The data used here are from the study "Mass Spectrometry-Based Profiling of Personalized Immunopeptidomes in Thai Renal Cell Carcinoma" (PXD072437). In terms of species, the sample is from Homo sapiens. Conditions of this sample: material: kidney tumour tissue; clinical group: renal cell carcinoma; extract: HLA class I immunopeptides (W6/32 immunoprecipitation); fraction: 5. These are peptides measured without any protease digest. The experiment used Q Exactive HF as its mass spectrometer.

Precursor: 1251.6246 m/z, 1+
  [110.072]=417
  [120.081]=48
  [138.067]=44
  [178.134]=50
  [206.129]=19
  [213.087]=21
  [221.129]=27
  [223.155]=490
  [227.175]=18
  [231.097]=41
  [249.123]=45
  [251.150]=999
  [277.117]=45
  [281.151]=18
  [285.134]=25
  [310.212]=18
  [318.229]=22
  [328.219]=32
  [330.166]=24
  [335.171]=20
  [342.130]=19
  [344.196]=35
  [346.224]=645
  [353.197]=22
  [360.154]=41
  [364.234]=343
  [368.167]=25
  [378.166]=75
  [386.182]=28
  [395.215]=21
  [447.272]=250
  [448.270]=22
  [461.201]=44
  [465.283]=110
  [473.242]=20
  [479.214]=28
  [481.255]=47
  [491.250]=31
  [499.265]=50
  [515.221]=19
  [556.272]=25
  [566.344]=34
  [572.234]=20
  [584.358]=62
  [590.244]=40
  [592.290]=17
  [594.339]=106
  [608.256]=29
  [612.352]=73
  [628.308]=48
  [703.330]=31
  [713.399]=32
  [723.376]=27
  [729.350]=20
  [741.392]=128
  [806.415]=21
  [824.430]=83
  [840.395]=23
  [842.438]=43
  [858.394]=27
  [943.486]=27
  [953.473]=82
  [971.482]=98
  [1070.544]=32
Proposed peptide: HLITFETEVY
Est. probability: 0.99
Calculated mass: 1250.6183 Da
Intensity explained: 67%
Protein: Signal transducer and activator of transcription 3 (STAT3, P40763)
Taxon: Homo sapiens
Measured neutral mass: 1250.617 Da
Order not shown by the fragments: H1-L2
Explained peaks: 251.15 b2 | 223.16 a2 | 110.07 H immonium | 364.23 b3 | 741.39 b6 | 465.28 b4 | 594.34 b5-H2O | 971.48 b8 | 824.43 b7-H2O | 953.47 b8-H2O | 378.17 internal-TFE | 612.35 b5 | 584.36 a5 | 120.08 F immonium | 277.12 internal-FE | 249.12 internal-TF | 842.44 b7 | 231.10 internal-ET | 360.15 internal-TFE-H2O | 713.40 a6 | 1070.54 b9 | 491.25 internal-ITFE | 479.21 internal-TFET | 221.13 internal-TF-CO | 943.49 a8 | 723.38 b6-H2O | 330.17 internal-TEV | 213.09 internal-ET-H2O | 281.15 y2 | 227.18 internal-LI